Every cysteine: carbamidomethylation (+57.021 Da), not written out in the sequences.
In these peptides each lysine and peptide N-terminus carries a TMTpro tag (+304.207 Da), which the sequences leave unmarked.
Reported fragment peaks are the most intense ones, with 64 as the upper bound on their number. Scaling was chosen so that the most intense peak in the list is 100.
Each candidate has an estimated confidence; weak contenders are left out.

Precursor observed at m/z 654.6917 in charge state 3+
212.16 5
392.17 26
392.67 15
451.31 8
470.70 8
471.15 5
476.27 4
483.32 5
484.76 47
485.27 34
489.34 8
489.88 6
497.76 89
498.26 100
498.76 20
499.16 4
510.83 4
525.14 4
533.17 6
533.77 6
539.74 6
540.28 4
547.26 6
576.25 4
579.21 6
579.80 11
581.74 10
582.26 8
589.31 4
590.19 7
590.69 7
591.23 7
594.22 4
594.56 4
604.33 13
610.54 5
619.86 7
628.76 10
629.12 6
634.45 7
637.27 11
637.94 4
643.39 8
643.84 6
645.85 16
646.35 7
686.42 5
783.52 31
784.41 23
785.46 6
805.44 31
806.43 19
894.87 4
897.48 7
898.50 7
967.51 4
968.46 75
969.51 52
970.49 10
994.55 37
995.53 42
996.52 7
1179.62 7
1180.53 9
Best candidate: LESGNYPNPPTSLLR - 0.99
Mods: only the fixed ones | Molecular formula: C81[13C]7H141N21[15N]2O27 | Calculated mass: 1961.0543 Da | Bond coverage: 8 of 14 | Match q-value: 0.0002 | Protein match: DNA-binding protein (KY5_0337, A0A291Q1I0) | Location: 56-70 | Organism: Streptomyces formicae | Measured neutral mass: 1961.053 Da | Residues the ladder does not order: L1-E2, G4-N5, T11-R15
Labelled peaks:
y5	589.31
y6	686.42
y7	783.52
y7(2+)	392.17
y8	897.48
y9	994.55
y9(2+)	498.26
y10(2+)	579.80
b2	547.26
b3	634.45
b5	805.44
b6	968.46
b6(2+)	484.76
b8	1179.62
b8-H2O(2+) or b8-NH3(2+)	581.74
b5 M+1	806.43
b6 M+1	969.51

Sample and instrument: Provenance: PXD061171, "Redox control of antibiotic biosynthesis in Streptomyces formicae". Taxon: Streptomyces formicae. Conditions of this sample: material: whole-cell biomass; medium: SFM agar; time: 5 days growth. Digestion enzyme: trypsin. Fragmentation: CID; instrument: Orbitrap Eclipse. Low-resolution MS/MS; allow 0.5 m/z on fragment masses.